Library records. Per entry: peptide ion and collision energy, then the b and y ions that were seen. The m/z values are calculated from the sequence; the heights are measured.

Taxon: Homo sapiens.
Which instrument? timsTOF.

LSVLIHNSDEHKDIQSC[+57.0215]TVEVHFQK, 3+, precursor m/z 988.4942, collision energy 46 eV
275.1714 925 y2
413.2758 725 b4
526.3599 999 b5
559.2987 547 y4
658.3671 736 y5
663.4188 610 b6
687.3622 505 b12²⁺
744.8757 789 b13²⁺
777.4617 547 b7
787.4097 547 y6
801.4177 789 b14²⁺
865.4470 831 b15²⁺
979.5207 652 b9
988.9784 358 b17²⁺
1147.5564 200 y9
1203.0919 358 b21²⁺
1219.5613 747 y20²⁺
1276.1034 768 y21²⁺
1345.1555 589 b23²⁺

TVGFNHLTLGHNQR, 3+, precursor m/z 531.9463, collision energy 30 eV
538.2914 678 y9²⁺
554.2794 404 y4
589.3093 404 b11²⁺
595.3129 987 y10²⁺
611.3008 880 y5
646.3307 606 b12²⁺
697.3578 868 y12²⁺
724.3849 999 y6
746.8920 440 y13²⁺
825.4326 333 y7
1040.5524 642 b10
1075.5756 714 y9

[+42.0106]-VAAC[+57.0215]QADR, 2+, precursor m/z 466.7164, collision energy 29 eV
284.1605 302 b3
290.1459 125 y2
361.1830 265 y3
444.1911 135 b4
489.2416 704 y4
572.2497 195 b5
643.2868 186 b6
649.2722 999 y5
758.3138 128 b7

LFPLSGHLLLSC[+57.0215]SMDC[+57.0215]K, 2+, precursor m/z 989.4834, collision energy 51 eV
307.1435 525 y2
358.2125 676 b3
422.1704 545 y3
553.2109 999 y4
640.2429 353 y5
752.4090 767 b7
800.2736 575 y6
865.4930 747 b8
887.3056 666 y7
978.5771 585 b9
1000.3896 474 y8
1113.4738 706 y9

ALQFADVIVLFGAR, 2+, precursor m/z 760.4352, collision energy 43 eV
450.2459 999 y4
563.3300 809 y5
662.3984 785 y6
775.4825 749 y7
874.5509 738 y8
957.5404 440 b9
989.5778 119 y9
1060.6150 999 y10

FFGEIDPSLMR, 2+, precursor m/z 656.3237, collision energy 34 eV
306.1594 295 y2
352.1656 748 b3
481.2082 427 b4
506.2755 214 y4
594.2922 295 b5
603.3283 352 y5
709.3192 452 b6
718.3552 597 y6
831.4393 515 y7
893.4039 371 b8
960.4819 302 y8
1017.5034 999 y9
1164.5718 239 y10

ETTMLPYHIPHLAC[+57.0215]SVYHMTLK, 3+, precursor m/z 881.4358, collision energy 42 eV
332.1452 936 b3
463.1857 500 b4
492.2850 428 y4
576.2698 357 b5
717.3659 285 b12²⁺
778.8892 579 y13²⁺
876.4158 698 b15²⁺
891.4757 380 y7
903.9608 396 y15²⁺
985.4924 507 y16²⁺
1034.0188 999 y17²⁺
1090.5608 436 y18²⁺
1138.5383 349 y9
1206.6049 428 y20²⁺

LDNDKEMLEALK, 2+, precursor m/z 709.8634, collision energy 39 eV
260.1969 849 y2
460.2766 440 y4
573.3607 999 y5
704.4011 290 y6
715.3257 677 b6
833.4437 827 y7
846.3662 440 b7
959.4503 827 b8
961.5387 107 y8
1076.5657 494 y9
1088.4928 365 b9
1159.5299 462 b10

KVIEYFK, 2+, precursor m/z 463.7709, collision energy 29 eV
294.1812 547 y2
341.2547 298 b3
457.2445 999 y3
470.2973 271 b4
586.2872 266 y4
633.3607 659 b5
699.3712 914 y5
798.4396 563 y6

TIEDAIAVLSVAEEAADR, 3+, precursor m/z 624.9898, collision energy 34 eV
530.2457 397 b5
561.2627 385 y5
690.3053 108 y6
714.3668 999 b7
761.3424 638 y7
947.4429 614 y9
1060.5270 470 y10
1159.5953 397 y11